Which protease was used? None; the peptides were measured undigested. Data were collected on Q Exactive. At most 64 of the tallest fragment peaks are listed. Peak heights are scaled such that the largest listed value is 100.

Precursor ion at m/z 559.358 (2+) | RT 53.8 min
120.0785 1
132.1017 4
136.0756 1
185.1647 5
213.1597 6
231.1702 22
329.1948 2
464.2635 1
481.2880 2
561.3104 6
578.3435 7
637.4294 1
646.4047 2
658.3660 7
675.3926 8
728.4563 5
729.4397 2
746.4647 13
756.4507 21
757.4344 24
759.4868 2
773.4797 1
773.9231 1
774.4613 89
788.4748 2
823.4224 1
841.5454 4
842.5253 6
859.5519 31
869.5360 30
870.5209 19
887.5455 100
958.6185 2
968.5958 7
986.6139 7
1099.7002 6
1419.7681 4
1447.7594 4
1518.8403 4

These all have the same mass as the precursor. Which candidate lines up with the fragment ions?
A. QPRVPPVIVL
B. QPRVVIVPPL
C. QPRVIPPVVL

The peptide is QPRVPPVIVL (A). How many b and y ions match? 9 for A, 4 for B and 7 for C.

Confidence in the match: confident
Peak assignments: 132.1017 = y1, 213.1597 = y2-18, 231.1702 = y2, 329.1948 = b6-18^2, 464.2635 = b4-17, 481.2880 = b4, 561.3104 = b5-17, 578.3435 = b5, 637.4294 = y6, 646.4047 = internal PRVPPV, 658.3660 = b6-17, 675.3926 = b6, 746.4647 = a7, 756.4507 = b7-18, 757.4344 = b7-17, 774.4613 = b7, 859.5519 = a8, 869.5360 = b8-18, 870.5209 = b8-17, 887.5455 = b8, 958.6185 = a9, 968.5958 = b9-18, 986.6139 = b9